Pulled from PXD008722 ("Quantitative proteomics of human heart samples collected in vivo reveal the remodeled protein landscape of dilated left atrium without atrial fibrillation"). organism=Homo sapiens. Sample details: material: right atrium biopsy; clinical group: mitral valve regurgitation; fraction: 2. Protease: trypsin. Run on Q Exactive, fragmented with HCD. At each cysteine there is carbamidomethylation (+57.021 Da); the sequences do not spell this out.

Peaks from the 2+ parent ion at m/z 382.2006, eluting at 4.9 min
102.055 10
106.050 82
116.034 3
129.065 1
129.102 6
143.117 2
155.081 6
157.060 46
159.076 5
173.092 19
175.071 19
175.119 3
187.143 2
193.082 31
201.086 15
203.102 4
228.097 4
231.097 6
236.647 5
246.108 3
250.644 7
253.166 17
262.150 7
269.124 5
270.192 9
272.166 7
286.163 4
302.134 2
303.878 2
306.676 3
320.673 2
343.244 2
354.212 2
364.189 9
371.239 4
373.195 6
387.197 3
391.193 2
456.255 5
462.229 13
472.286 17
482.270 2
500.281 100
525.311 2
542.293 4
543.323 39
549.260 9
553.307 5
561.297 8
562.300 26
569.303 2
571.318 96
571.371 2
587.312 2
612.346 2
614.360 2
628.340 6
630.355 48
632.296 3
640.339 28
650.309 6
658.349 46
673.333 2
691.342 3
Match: LRTEASS
Estimated confidence: near certain
PTMs: none; Molecular formula: C30H54N10O13; Error: -0.7 ppm; Intensity explained: 76%; Backbone bonds with an ion: 6 of 6; Source protein: Hexokinase-1 (HK1, P19367); Species: Homo sapiens; Measured neutral mass: 762.387 Da
Identified fragments: [(102.055, "immonium E"), (106.050, "y1"), (159.076, "internal AS"), (173.092, "internal EA-28"), (175.071, "y2-18"), (193.082, "y2"), (201.086, "internal EA"), (203.102, "internal TE-28"), (231.097, "internal TE"), (246.108, "y3-18"), (250.644, "b4^2+"), (253.166, "b2-17"), (270.192, "b2"), (286.163, "b5^2+"), (302.134, "internal TEA"), (320.673, "b6-18^2+"), (343.244, "a3"), (354.212, "b3-17"), (371.239, "b3"), (373.195, "precursor-18^2+"), (387.197, "internal RTE"), (472.286, "a4"), (482.270, "b4-18"), (500.281, "b4"), (543.323, "a5"), (553.307, "b5-18"), (571.318, "b5"), (630.355, "a6"), (632.296, "y6-18"), (640.339, "b6-18"), (650.309, "y6"), (658.349, "b6")]